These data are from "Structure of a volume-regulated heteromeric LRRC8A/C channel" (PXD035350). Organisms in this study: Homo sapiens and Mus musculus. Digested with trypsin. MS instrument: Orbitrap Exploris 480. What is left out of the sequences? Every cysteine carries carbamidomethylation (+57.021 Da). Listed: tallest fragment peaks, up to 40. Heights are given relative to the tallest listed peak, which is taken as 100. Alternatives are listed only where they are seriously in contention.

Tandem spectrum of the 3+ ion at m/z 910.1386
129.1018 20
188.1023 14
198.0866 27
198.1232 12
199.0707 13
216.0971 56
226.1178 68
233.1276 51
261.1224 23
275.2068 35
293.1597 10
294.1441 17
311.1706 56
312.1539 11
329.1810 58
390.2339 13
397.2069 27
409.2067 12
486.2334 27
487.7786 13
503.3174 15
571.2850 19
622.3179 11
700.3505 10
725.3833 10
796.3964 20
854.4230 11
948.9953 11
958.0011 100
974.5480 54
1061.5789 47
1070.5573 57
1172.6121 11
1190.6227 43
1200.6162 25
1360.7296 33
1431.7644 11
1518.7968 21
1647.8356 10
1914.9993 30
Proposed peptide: QSLPYPQPGLESAGIESPTSSVLDKK - very strong
Modifications: none; Molecular formula: C120H194N30O42; Theoretical neutral mass: 2727.3967 Da; Mass error: -1.0 ppm; Matched intensity: 95%; Protein match: Volume-regulated anion channel subunit LRRC8B (LRRC8B, Q6P9F7); Organism: Homo sapiens; Neutral mass: 2727.394 Da; Residues whose order the peaks leave open: Q1-S2, P4-Y5, P6-Q7, P8-L10, G14-I15, P18-V22
Marked peaks:
129.1018 20 y(1)-H2O+
188.1023 14 a(2)+
198.0866 27 b(2)-H2O+
198.1232 12 PQ-CO internal
199.0707 13 b(2)-NH3+
216.0971 56 b(2)+
226.1178 68 PQ internal
233.1276 51 PY-CO internal
261.1224 23 PY internal
275.2068 35 y(2)+
293.1597 10 ?
294.1441 17 ?
311.1706 56 b(3)-H2O+
312.1539 11 b(3)-NH3+
329.1810 58 b(3)+
390.2339 13 y(3)+
397.2069 27 PGLE internal
409.2067 12 b(4)-NH3+
486.2334 27 PYPQ internal
487.7786 13 y(9)++
503.3174 15 y(4)+
571.2850 19 b(5)-H2O+
622.3179 11 PQPGLE internal
700.3505 10 ?
725.3833 10 ?
796.3964 20 b(7)-H2O+
854.4230 11 ?
948.9953 11 y(19)-H2O++
958.0011 100 y(19)++
974.5480 54 y(9)+
1061.5789 47 y(10)+
1070.5573 57 y(21)++
1172.6121 11 y(11)-H2O+
1190.6227 43 y(11)+
1200.6162 25 y(23)++
1360.7296 33 y(13)+
1431.7644 11 y(14)+
1518.7968 21 y(15)+
1647.8356 10 y(16)+
1914.9993 30 y(19)+